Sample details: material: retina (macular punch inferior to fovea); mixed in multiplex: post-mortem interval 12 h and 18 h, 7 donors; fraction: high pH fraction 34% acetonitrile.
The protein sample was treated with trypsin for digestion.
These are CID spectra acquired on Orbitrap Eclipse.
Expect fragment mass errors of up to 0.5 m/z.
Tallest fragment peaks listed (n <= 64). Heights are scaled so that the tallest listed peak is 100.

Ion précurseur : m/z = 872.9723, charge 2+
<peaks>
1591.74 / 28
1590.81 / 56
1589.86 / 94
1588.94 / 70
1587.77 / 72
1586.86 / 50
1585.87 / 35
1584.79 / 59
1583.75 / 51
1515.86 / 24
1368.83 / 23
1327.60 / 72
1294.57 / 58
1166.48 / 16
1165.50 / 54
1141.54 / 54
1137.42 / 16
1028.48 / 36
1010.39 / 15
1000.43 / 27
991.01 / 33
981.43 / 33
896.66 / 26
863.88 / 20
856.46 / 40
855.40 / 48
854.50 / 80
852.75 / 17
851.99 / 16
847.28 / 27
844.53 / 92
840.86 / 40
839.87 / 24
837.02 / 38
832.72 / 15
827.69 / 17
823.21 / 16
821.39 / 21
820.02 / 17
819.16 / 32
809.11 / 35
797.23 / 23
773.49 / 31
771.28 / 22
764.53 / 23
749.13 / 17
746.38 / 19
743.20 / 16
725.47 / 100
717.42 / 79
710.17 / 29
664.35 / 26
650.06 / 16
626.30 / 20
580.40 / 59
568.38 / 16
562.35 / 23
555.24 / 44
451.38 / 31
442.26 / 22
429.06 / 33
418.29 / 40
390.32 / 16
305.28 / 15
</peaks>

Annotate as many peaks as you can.
y1 (451.38); y2 (580.40); y3 (717.42); y5 (981.43); y6 (1141.54); y7 (1327.60); y7(2+) (664.35); b1 (418.29); b3 (764.53); b5 (1028.48); b6 (1165.50); b7 (1294.57); b3-H2O (746.38); b5-H2O (1010.39); a1 (390.32); y2-H2O or y6-H2O(2+) (562.35); p-H2O(2+) (863.88); b6 M+1 (1166.48)

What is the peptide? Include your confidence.
(+304.21)-LWC(+57.02)TYHEK(+304.21) [99%]